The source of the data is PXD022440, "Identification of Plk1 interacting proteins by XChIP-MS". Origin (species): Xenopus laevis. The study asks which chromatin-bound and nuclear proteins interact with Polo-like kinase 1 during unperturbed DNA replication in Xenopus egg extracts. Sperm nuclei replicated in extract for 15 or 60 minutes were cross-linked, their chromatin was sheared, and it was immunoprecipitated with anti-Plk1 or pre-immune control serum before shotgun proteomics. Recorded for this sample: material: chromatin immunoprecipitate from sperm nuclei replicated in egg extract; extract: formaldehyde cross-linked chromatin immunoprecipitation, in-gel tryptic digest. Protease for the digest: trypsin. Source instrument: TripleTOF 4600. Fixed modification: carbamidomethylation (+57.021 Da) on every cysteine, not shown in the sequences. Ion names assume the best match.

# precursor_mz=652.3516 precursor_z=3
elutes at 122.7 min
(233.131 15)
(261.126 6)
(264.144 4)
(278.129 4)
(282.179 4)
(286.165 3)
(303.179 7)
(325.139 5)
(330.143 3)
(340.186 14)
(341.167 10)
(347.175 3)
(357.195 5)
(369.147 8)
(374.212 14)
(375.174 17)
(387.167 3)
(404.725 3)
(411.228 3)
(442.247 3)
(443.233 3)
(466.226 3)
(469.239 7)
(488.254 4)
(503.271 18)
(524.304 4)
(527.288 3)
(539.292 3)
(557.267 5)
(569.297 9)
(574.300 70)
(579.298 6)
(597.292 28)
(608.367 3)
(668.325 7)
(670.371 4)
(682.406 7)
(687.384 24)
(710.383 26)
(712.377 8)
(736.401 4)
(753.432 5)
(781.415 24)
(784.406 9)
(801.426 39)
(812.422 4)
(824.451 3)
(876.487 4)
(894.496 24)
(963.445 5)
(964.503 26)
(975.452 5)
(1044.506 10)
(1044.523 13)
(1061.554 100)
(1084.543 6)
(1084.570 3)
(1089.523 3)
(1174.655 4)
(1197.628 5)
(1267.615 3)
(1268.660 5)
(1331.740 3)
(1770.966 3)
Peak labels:
  303.179 y2 +QR
  374.212 y3 +A
  574.300 y5 +AE
  687.384 y6 +L
  801.426 y7 +N
  964.503 y8 +Y
  1061.554 y9 +P
  282.179 b3 +IAP
  524.304 b5 +LE
  710.383 b7 +EG
  781.415 b8 +A
  894.496 b9 +L
  1268.660 b12 +PYN
  357.195 y3-NH3
  557.267 y5-NH3
  784.406 y7-NH3
  1044.506 y9-NH3
  579.298 y10-NH3++
  876.487 b9-H2O
  233.131 PY-CO internal
  261.126 PY internal
  340.186 PLE internal
  411.228 APLE internal
  488.254 LPYN internal
  597.292 PLEEGA internal
First choice: IAPLEEGALPYNLAEAQR
Estimated probability: 0.99
Modifications: none
Molecular formula: C87H139N23O28
Precursor error: +8.7 ppm
Explained intensity: 69%
Backbone bonds with an ion: 11 of 17
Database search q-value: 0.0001
Observed mass: 1954.033 Da
Residues whose order the peaks leave open: I1-P3, L4-E5, E6-G7, A14-E15, Q17-R18